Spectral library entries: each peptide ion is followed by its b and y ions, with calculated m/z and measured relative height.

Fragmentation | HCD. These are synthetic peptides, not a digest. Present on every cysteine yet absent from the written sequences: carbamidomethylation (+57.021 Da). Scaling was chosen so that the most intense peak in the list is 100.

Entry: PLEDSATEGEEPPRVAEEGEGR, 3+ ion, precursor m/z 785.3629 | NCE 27
<pre>
175.119 <1> (y1)
211.144 <34> (b2)
232.140 <9> (y2)
340.187 <18> (b3)
418.204 <5> (y4)
455.214 <19> (b4)
542.246 <4> (b5)
547.247 <4> (y5)
550.278 <1> (y10^2)
598.805 <47> (y11^2)
613.283 <4> (b6)
663.326 <10> (y12^2)
714.330 <2> (b7)
727.847 <2> (y13^2)
747.327 <2> (y7)
756.358 <32> (y14^2)
820.879 <18> (y15^2)
843.373 <3> (b8)
846.395 <1> (y8)
871.403 <39> (y16^2)
906.922 <26> (y17^2)
950.438 <43> (y18^2)
1007.951 <51> (y19^2)
1029.437 <2> (b10)
1072.472 <100> (y20^2)
1129.014 <30> (y21^2)
1158.480 <3> (b11)
1196.602 <2> (y11)
</pre>

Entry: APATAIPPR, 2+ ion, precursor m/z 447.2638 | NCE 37
<pre>
169.097 <67> (b2)
175.119 <47> (y1)
240.134 <10> (b3)
272.172 <10> (y2)
341.182 <20> (b4)
369.224 <100> (y3)
411.745 <2> (y8^2)
412.219 <3> (b5)
482.309 <36> (y4)
553.346 <52> (y5)
654.393 <89> (y6)
725.430 <95> (y7)
822.483 <8> (y8)
</pre>

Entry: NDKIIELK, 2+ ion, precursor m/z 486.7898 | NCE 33
<pre>
147.113 <100> (y1)
230.077 <11> (b2)
260.197 <77> (y2)
358.172 <10> (b3)
372.255 <15> (y6^2)
389.239 <19> (y3)
429.768 <12> (y7^2)
471.256 <28> (b4)
502.324 <43> (y4)
584.340 <9> (b5)
615.408 <50> (y5)
713.383 <19> (b6)
743.503 <24> (y6)
826.467 <5> (b7)
858.529 <15> (y7)
</pre>

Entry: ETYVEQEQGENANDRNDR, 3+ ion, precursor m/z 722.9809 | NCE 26
<pre>
175.119 <2> (y1)
231.098 <5> (b2)
394.161 <9> (b3)
487.724 <3> (y8^2)
493.229 <4> (b4)
552.245 <2> (y9^2)
560.290 <1> (y4)
580.756 <15> (y10^2)
622.272 <2> (b5)
644.785 <18> (y11^2)
709.306 <31> (y12^2)
773.335 <45> (y13^2)
837.857 <100> (y14^2)
879.373 <2> (b7)
887.391 <39> (y15^2)
968.923 <24> (y16^2)
</pre>

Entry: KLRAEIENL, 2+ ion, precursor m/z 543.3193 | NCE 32
<pre>
132.102 <20> (y1)
246.145 <36> (y2)
356.229 <27> (b6^2)
420.751 <40> (b7^2)
477.772 <46> (b8^2)
598.367 <35> (b5)
711.451 <42> (b6)
840.494 <100> (b7)
844.452 <11> (y7)
954.537 <38> (b8)
957.536 <7> (y8)
</pre>

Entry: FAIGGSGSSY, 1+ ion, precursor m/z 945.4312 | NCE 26
<pre>
182.081 <2> (y1)
219.113 <14> (b2)
269.113 <11> (y2)
332.197 <7> (b3)
356.145 <8> (y3)
389.218 <10> (b4)
413.167 <5> (y4)
446.240 <10> (b5)
500.199 <21> (y5)
533.272 <24> (b6)
557.220 <37> (y6)
590.293 <18> (b7)
614.242 <100> (y7)
677.325 <25> (b8)
727.326 <71> (y8)
764.357 <16> (b9)
798.363 <6> (y9)
</pre>

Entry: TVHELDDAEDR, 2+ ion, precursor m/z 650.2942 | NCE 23
<pre>
175.119 <2> (y1)
201.123 <1> (b2)
290.146 <2> (y2)
338.182 <10> (b3)
467.225 <8> (b4)
490.226 <5> (y4)
550.236 <100> (y9^2)
580.309 <4> (b5)
599.770 <3> (y10^2)
605.253 <4> (y5)
695.336 <3> (b6)
720.279 <7> (y6)
810.363 <3> (b7)
833.364 <12> (y7)
962.406 <17> (y8)
1010.443 <3> (b9)
1099.465 <7> (y9)
1125.469 <2> (b10)
</pre>

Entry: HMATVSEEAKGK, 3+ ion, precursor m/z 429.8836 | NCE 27
<pre>
147.113 <24> (y1)
204.134 <18> (y2)
269.107 <23> (b2)
331.179 <6> (y6^2)
332.229 <19> (y3)
374.695 <57> (y7^2)
403.266 <66> (y4)
441.191 <97> (b4)
510.272 <11> (y10^2)
532.309 <89> (y5)
540.260 <71> (b5)
575.792 <11> (y11^2)
627.292 <21> (b6)
661.352 <60> (y6)
748.384 <100> (y7)
756.334 <24> (b7)
847.452 <6> (y8)
</pre>

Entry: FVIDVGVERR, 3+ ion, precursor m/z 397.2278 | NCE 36
<pre>
166.114 <13> (y2^2)
175.119 <33> (y1)
247.144 <6> (b2)
280.169 <3> (y4^2)
308.680 <9> (y5^2)
331.220 <8> (y2)
358.214 <100> (y6^2)
415.728 <16> (y7^2)
472.270 <28> (y8^2)
521.804 <6> (y9^2)
559.331 <14> (y4)
574.324 <4> (b5)
616.353 <12> (y5)
715.421 <4> (y6)
830.448 <5> (y7)
</pre>

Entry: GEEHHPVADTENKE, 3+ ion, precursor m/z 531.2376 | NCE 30
<pre>
148.060 <24> (y1)
187.071 <43> (b2)
276.155 <29> (y2)
295.620 <12> (b5^2)
344.146 <19> (b6^2)
390.198 <31> (y3)
393.680 <62> (b7^2)
429.199 <29> (b8^2)
453.173 <17> (b4)
486.712 <48> (b9^2)
501.741 <62> (y9^2)
519.241 <26> (y4)
537.236 <21> (b10^2)
570.270 <12> (y10^2)
590.232 <100> (b5)
601.757 <31> (b11^2)
620.289 <38> (y5)
638.799 <17> (y11^2)
658.779 <19> (b12^2)
687.284 <10> (b6)
703.321 <19> (y12^2)
735.316 <33> (y6)
786.353 <14> (b7)
806.353 <79> (y7)
857.390 <10> (b8)
905.421 <10> (y8)
972.417 <7> (b9)
1002.474 <26> (y9)
1202.507 <7> (b11)
</pre>